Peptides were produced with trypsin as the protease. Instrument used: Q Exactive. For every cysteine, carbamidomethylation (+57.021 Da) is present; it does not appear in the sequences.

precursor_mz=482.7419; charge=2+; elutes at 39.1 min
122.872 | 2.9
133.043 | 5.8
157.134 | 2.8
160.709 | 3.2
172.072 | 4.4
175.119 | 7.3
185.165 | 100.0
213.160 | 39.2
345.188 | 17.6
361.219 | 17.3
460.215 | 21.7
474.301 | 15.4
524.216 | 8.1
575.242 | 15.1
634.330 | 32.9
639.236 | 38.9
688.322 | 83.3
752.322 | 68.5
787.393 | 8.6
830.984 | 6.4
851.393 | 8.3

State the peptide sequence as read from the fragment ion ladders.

The 2+ precursor ion, m/z 482.7419, has neutral mass 963.469 Da.

The y-ion series, read from the C-terminus, with a start of 19.018 (water plus a proton):
y1 175.119: +156.101 = R
y 524.216: +349.097 = a stretch of undetermined residues
y 639.236: +115.020 = D
y 752.322: +113.086 = L/I
y 851.393: +99.071 = V
The whole peptide (MH+) lies 113.08 above the last y ion, matching L/I

Partial sequence: LVLD<349.097>R. I and L are not distinguished.

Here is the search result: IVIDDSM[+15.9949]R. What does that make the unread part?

DSM[+15.9949] weighs 349.094, for the gap of 349.097.
Whole peptide: calculated 963.470 Da, measured 963.469.

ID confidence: 99%
Fragment annotation: {"y(1) +R": 175.119, "y(4) +DSM[+15.9949]": 524.216, "y(5) +D": 639.236, "y(6) +I": 752.322, "y(7) +V": 851.393, "b(2) +IV": 213.160, "y(3)-CH4SO": 345.188, "y(4)-CH4SO": 460.215, "y(5)-CH4SO": 575.242, "y(6)-CH4SO": 688.322, "y(7)-CH4SO": 787.393, "a(2)": 185.165}